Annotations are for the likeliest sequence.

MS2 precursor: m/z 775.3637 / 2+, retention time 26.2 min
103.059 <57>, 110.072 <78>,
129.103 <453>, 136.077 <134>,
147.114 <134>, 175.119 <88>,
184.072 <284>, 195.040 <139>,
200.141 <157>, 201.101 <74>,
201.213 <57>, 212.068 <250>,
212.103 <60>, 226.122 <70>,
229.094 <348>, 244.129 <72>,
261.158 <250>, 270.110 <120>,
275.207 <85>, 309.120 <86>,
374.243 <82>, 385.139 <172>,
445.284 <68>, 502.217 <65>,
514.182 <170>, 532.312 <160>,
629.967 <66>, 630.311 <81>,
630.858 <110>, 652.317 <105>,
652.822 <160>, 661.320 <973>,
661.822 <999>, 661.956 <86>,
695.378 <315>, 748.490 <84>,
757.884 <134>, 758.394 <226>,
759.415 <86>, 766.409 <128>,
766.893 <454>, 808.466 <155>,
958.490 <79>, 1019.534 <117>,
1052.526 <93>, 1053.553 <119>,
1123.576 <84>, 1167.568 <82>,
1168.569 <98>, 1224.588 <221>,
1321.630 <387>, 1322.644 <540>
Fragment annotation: 129.10 [y1-18], 136.08 [imm(Y)], 147.11 [y1], 201.10 [a2], 212.07 [b2-17], 212.10 [int NP], 229.09 [b2], 244.13 [y2-17], 261.16 [y2], 270.11 [int PGD], 309.12 [b3-17], 374.24 [y3], 385.14 [int PGDD], 445.28 [y4], 514.18 [int PGDDE], 532.31 [y5], 652.32 [y12-18(2+)], 652.82 [y12-18(2+) 13C], 661.32 [y12(2+)], 661.82 [y12(2+) 13C], 695.38 [y6], 808.47 [y7], 1052.53 [y9], 1167.57 [y10], 1168.57 [y10 13C], 1224.59 [y11], 1321.63 [y12], 1322.64 [y12 13C]
Candidate: NNPGDDEIYSALNK
How sure: 99%
Chemical formula: C65H100N18O26 | Error: +4.7 ppm | Share of listed intensity explained: 70% | Bonds covered: 11 of 13 | Protein: Copper amine oxidase-like N-terminal domain-containing protein (GFC01_14915, A0A6N7IWI9) | Location: 189-202 | Measured neutral mass: 1548.713 Da

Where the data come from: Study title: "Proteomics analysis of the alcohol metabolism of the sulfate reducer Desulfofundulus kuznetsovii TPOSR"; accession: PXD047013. Organism: Desulfofundulus sp. TPOSR. Conditions of this sample: strain: TPOSR (DSM 110707); genome: GCF_011393055.1; material: cells; treatment: lactate (20 mM) as electron donor; time: mid-exponential phase. Proteins were proteolysed with trypsin. Run on Orbitrap Exploris 480, fragmented with HCD.